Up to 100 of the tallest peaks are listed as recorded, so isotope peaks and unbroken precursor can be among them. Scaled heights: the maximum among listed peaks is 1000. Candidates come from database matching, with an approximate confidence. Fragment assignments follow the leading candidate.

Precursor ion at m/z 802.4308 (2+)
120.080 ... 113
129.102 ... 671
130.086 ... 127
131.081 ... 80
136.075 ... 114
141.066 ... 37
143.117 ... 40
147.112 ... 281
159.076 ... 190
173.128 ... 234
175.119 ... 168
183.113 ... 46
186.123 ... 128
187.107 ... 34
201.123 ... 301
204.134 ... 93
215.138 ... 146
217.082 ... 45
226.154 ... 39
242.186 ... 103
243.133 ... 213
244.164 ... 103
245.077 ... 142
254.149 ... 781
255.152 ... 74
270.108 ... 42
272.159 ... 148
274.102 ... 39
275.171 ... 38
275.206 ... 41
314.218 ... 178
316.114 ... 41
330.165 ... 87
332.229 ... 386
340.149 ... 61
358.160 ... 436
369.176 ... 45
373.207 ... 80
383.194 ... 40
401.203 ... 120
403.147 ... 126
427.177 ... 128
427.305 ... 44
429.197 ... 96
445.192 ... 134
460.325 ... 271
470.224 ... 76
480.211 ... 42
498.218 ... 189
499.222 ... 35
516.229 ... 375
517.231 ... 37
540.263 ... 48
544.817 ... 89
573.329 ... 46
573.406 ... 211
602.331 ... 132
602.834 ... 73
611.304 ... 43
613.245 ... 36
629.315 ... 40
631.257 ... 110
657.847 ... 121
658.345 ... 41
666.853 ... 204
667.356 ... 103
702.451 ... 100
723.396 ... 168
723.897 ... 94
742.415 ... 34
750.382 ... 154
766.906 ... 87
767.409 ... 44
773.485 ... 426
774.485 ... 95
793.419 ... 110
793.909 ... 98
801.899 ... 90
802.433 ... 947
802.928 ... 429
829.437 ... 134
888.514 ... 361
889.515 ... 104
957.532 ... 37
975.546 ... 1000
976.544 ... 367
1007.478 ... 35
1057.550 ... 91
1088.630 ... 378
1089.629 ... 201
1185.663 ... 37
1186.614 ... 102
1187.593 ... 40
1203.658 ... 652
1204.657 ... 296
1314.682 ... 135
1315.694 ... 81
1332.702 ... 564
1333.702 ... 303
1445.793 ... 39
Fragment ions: y1 at 147.112; y2 at 275.206; y3 at 332.229; y4 at 460.325; y5 at 573.406; y6 at 702.451; y7 at 773.485; y8 at 888.514; y9 at 975.546; y10 at 1088.630; y10^2 at 544.817; y11 at 1203.658; y11^2 at 602.331; y12 at 1332.702; y12^2 at 666.853; y13 at 1445.793; y13^2 at 723.396; y14^2 at 766.906; b2 at 159.076; b3 at 272.159; b4 at 401.203; b5 at 516.229; b6 at 629.315; y1-18 at 129.102; y1-17 at 130.086; y3-18 at 314.218; y9-18 at 957.532; y12-18 at 1314.682; y12-18^2 at 657.847; b2-18 at 141.066; b3-18 at 254.149; b4-18 at 383.194; b5-18 at 498.218; b6-18 at 611.304; a2 at 131.081; a3 at 244.164; a4 at 373.207; p-18^2 at 793.419; p-17^2 at 793.909; p^2 at 802.433; internal SI-28 at 173.128; internal SI-18 at 183.113; internal KG at 186.123; internal SI at 201.123; internal IE-28 at 215.138; internal ED-28 at 217.082; internal LK at 242.186; internal IE at 243.133; internal ED at 245.077; internal SDA at 274.102; internal DAE at 316.114; internal SIE at 330.165; internal IED-18 at 340.149; internal IED at 358.160; internal SDAE at 403.147; internal LKGK at 427.305; internal DAEL at 429.197; internal SIED at 445.192; b3-18 13C at 255.152; b5-18 13C at 499.222; b5 13C at 517.231; y11^2 13C at 602.834; y12-18^2 13C at 658.345; y12^2 13C at 667.356; y13^2 13C at 723.897; y14^2 13C at 767.409; y7 13C at 774.485; p^2 13C at 802.928; y8 13C at 889.515; y9 13C at 976.544; y10 13C at 1089.629; y11 13C at 1204.657; y12-18 13C at 1315.694; y12 13C at 1333.702
Peptide candidates:
* ASIEDLSDAELKGKK (99%)
PTMs: none; Molecular formula: C68H118N18O26; Calculated mass: 1602.8465 Da; Matched intensity: 89%; Bond coverage: 14 of 14; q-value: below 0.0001; Measured neutral mass: 1602.847 Da

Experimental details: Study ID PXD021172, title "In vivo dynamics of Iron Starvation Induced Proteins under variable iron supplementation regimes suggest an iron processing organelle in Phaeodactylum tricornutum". The sample is from Phaeodactylum tricornutum. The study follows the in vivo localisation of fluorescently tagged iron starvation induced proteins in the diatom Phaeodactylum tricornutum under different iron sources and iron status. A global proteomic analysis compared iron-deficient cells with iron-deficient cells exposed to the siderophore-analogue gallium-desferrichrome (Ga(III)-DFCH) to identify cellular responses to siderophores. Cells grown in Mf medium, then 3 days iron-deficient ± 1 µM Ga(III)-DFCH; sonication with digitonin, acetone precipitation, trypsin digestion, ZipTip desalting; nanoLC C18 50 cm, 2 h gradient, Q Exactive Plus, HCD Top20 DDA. Recorded for this sample: material: cells. The proteins had been digested by trypsin. Spectra were acquired on Q Exactive Plus.